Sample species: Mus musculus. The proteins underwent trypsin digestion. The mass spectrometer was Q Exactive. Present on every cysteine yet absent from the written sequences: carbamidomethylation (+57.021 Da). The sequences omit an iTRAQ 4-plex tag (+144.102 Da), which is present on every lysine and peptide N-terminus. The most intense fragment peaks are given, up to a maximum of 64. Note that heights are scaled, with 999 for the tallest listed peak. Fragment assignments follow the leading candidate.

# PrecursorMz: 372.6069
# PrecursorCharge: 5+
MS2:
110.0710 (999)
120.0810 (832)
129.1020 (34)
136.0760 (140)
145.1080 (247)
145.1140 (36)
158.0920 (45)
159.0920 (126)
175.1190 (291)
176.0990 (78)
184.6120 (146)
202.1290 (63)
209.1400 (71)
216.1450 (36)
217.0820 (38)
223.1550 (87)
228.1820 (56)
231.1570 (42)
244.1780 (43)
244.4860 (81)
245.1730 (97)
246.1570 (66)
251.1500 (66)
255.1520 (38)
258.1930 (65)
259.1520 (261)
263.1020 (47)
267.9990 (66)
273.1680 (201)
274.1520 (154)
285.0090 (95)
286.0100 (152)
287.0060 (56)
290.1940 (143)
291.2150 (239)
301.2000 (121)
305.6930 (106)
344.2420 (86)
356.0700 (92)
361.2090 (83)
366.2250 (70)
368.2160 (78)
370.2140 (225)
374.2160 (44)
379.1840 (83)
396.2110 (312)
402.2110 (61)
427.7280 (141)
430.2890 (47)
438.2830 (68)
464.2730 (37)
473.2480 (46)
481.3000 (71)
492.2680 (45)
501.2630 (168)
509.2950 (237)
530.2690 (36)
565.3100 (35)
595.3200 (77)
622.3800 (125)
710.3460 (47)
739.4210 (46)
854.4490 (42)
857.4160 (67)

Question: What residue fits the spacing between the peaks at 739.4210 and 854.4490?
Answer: The spacing of 115.0280 matches aspartate (D), whose residue mass is 115.0269.

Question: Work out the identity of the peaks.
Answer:
  175.1190 y1 +R
  305.6930 y3++ +YK
  739.4210 y4 +E
  370.2140 y4++
  854.4490 y5 +D
  427.7280 y5++
  501.2630 y6++ +F
  259.1520 b1 +N
  396.2110 b2 +H
  509.2950 b3 +L
  255.1520 b3++
  622.3800 b4 +L
  158.0920 y1-NH3
  430.2890 y2-NH3
  361.2090 y4-H2O++
  379.1840 b2-NH3
  492.2680 b3-NH3
  231.1570 a1
  368.2160 a2
  481.3000 a3
  223.1550 int HL-CO
  251.1500 int HL
  263.1020 int FD
  565.3100 int EYK
  110.0710 immonium H
  120.0810 immonium F
  136.0760 immonium Y
  145.1080 intact tag

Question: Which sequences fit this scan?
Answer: NHLLHVFDEYKR - very strong, 99%

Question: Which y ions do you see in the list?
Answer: y1, y3, y4, y5 and y6.